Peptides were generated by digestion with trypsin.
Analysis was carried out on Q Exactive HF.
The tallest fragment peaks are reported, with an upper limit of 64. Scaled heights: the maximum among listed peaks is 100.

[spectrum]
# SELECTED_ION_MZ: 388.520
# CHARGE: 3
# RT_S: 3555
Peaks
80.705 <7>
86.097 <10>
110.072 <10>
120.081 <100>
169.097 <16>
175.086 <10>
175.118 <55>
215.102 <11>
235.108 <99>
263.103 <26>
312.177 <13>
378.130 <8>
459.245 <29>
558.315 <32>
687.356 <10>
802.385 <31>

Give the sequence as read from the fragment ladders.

The precursor's neutral mass is 1162.538 Da, given m/z 388.520 and charge 3+.

The y series is read from the C-terminus and starts from water plus a proton (19.018):
y1 175.118: +156.100 = R
y2 312.177: +137.059 = H
y3 459.245: +147.068 = F
y4 558.315: +99.070 = V
y5 687.356: +129.041 = E
y6 802.385: +115.029 = D
From the end of the y ladder to the whole peptide (MH+): 361.16 = residues not identified by this step

Reading, N- to C-terminus: <gap 361.16>DEVFHR (unresolved stretches are given as masses).

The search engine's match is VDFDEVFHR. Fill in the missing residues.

The gap of 361.16 is VDF, calculated 361.164.
Its calculated mass is 1162.541 Da, and the precursor gives 1162.538.

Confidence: 99%
Ions assigned: 110.072 -> imm H, 120.081 -> imm F, 175.118 -> y1, 215.102 -> b2, 235.108 -> internal-DF-CO, 263.103 -> internal-DF, 312.177 -> y2, 378.130 -> internal-DFD, 459.245 -> y3, 558.315 -> y4, 687.356 -> y5, 802.385 -> y6